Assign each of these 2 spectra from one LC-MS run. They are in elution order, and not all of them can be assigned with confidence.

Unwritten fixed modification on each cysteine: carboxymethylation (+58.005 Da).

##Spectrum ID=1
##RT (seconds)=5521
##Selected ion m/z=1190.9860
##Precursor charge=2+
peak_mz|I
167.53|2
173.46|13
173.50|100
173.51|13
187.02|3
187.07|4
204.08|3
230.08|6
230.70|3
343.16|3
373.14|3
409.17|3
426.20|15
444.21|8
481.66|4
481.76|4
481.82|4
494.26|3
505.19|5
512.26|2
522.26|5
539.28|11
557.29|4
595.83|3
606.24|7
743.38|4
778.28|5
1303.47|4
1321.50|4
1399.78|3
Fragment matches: 505.19 -> y5 | 606.24 -> y6 +T | 778.28 -> y8 +GD | 1321.50 -> y13 | 230.08 -> b2 +DN | 343.16 -> b3 +L | 444.21 -> b4 +T | 557.29 -> b5 +L | 743.38 -> b6 +W | 1303.47 -> y13-H2O | 426.20 -> b4-H2O | 539.28 -> b5-H2O | 373.14 -> internal GEGE
Suggested sequence: DNLTLWTSENQGDEGDTGEGEN
Confidence: high
Alternative assignments: none
Mods: none
Matched intensity: 31%
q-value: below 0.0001

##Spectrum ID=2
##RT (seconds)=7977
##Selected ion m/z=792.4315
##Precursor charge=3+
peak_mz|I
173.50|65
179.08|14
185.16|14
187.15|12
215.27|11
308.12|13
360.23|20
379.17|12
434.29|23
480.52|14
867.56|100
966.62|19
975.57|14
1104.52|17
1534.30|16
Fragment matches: 867.56 -> y8 | 434.29 -> y8²⁺ | 360.23 -> b3 +VIF | 1104.52 -> b11 | 185.16 -> a2
Suggested sequence: VIFVQGGGCGQFSAVPLNLIGLK
Confidence: low
Alternative assignments: none

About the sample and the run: The sample comes from Sus scrofa. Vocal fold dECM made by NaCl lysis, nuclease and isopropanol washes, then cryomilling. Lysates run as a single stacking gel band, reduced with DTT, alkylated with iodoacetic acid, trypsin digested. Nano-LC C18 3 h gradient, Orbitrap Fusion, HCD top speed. The sample: material: vocal fold; treatment: native (not decellularized). The peptides come from proteins digested with trypsin. Data were collected on Orbitrap Fusion.